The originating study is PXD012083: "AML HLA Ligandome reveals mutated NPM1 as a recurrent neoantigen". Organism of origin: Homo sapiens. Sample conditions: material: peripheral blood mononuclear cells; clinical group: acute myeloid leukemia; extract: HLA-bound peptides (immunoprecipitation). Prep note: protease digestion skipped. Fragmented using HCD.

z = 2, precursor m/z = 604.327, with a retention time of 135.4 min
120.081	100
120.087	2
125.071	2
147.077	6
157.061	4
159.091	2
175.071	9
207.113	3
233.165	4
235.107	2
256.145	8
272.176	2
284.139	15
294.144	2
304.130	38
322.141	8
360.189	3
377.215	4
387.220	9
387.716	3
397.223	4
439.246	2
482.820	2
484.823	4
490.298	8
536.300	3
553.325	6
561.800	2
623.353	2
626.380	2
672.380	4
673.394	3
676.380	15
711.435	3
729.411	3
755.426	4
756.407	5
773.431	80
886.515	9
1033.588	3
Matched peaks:
- y3 +RTT, 377.215
- y4 +I, 490.298
- y5 +W, 676.380
- y6 +P, 773.431
- y6 2+, 387.220
- y7 +L, 886.515
- y8 +F, 1033.588
- b2 +SS, 175.071
- b3 +F, 322.141
- y3-NH3, 360.189
- y6-H2O, 755.426
- y6-NH3, 756.407
- b2-H2O, 157.061
- b3-H2O, 304.130
- a2, 147.077
- a3, 294.144
- internal SF-CO, 207.113
- internal SF, 235.107
- internal PW-CO, 256.145
- internal PW, 284.139
- internal LPW, 397.223
- internal PWIR, 553.325
- immonium F, 120.081
- immonium W, 159.091
Peptide matches:
#1 SSFLPWIRTT | 99%
Molecular formula: C57H86N14O15 | Calculated monoisotopic mass: 1206.6397 Da | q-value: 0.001 | Protein: Cathepsin G (CTSG, P08311) | Position in protein: 232-241 | Species: Homo sapiens | Measured neutral mass: 1206.639 Da